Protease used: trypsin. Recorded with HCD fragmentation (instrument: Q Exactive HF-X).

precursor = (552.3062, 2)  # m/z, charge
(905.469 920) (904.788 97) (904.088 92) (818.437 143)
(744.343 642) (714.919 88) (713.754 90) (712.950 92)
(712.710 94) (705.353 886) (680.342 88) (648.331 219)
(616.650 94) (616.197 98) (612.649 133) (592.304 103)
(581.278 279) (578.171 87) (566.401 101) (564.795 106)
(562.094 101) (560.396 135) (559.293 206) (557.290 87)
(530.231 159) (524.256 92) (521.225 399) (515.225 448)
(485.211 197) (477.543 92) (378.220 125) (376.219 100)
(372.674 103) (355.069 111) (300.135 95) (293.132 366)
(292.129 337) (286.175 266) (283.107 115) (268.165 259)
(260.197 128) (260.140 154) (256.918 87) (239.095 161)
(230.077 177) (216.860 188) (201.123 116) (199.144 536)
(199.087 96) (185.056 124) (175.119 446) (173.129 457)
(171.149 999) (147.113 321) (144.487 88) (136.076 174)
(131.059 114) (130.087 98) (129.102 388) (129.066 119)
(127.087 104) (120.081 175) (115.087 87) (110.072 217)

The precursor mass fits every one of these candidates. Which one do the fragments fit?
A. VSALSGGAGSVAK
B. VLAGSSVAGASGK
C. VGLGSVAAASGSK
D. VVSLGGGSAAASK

D, which is VVSLGGGSAAASK. The matched b and y ions number 1 for A, 1 for B, 1 for C and 8 for D.

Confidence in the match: 99%
Explained peaks: 171.15 a2, 905.47 y11, 705.35 y9, 199.14 b2, 129.10 y1-H2O, 147.11 y1, 286.18 b3, 268.17 b3-H2O, 648.33 y8, 818.44 y10, 376.22 y4, 130.09 y1-NH3